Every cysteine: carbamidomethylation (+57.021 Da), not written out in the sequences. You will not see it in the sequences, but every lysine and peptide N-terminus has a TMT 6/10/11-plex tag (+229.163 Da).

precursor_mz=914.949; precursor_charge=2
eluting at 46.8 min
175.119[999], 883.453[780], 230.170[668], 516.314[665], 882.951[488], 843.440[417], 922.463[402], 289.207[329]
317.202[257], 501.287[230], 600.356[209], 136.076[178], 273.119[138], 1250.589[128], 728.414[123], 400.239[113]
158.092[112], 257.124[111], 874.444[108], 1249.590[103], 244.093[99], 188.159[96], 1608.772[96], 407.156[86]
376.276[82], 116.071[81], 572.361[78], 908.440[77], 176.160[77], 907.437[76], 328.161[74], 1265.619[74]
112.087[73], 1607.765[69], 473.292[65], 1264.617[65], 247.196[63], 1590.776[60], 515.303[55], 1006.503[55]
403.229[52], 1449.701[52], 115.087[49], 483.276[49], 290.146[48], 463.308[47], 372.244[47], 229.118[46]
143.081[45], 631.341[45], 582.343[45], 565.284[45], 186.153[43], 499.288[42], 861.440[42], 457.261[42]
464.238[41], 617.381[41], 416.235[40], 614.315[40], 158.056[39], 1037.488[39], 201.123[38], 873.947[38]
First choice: SM(+15.99)TVQDYQDLIDR
Chance of being right: 99%
Modified residues: oxidation on M2
Molecular formula: C74[13C]4H126N19[15N]O28S
Intensity explained: 80%
Protein: Arginyl-tRNA--protein transferase 1 (Ate1, Q9Z2A5)
Protein positions: 41-53
Taxon: Mus musculus
Precursor neutral mass: 1827.883 Da
Cleavage: one end was not made by the enzyme
What each peak is: 112.087 = imm. R-NH3, 136.076 = imm. Y, 158.092 = y1-NH3, 175.119 = y1, 230.170 = intact tag, 273.119 = y2-NH3, 289.207 = a1, 290.146 = y2, 317.202 = b1, 400.239 = b2-CH4SO, 403.229 = y3, 407.156 = internal QDY, 464.238 = b2, 499.288 = y4-NH3, 501.287 = b3-CH4SO, 516.314 = y4, 565.284 = b3, 600.356 = b4-CH4SO, 614.315 = y5-NH3, 631.341 = y5, 728.414 = b5-CH4SO, 843.440 = b6-CH4SO, 882.951 = p-CH4SO++, 883.453 = p-CH4SO++ 13C, 907.437 = b6, 908.440 = b6 13C, 922.463 = y7, 1006.503 = b7-CH4SO, 1037.488 = y8, 1249.590 = b9-CH4SO, 1250.589 = b9-CH4SO 13C, 1264.617 = y10, 1265.619 = y10 13C, 1590.776 = b12-CH4SO

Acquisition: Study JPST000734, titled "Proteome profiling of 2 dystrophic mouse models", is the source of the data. organism=Mus musculus. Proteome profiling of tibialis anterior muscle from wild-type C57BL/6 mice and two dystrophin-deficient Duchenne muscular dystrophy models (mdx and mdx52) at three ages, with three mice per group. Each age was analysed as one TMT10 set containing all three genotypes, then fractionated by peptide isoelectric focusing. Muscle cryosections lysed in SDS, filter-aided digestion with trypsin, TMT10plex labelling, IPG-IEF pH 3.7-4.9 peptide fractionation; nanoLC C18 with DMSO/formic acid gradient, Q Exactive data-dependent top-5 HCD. Sample details: strain: C57BL/6 background; material: tibialis anterior muscle; health: mixed: healthy and Duchenne muscular dystrophy models; time: 16 weeks of age; multiplexed genotypes: wild type, mdx, mdx52 (3 mice each); fraction: IEF fraction 13. Proteins were digested with trypsin. Peptides were fragmented with HCD and the spectra were recorded on Q Exactive.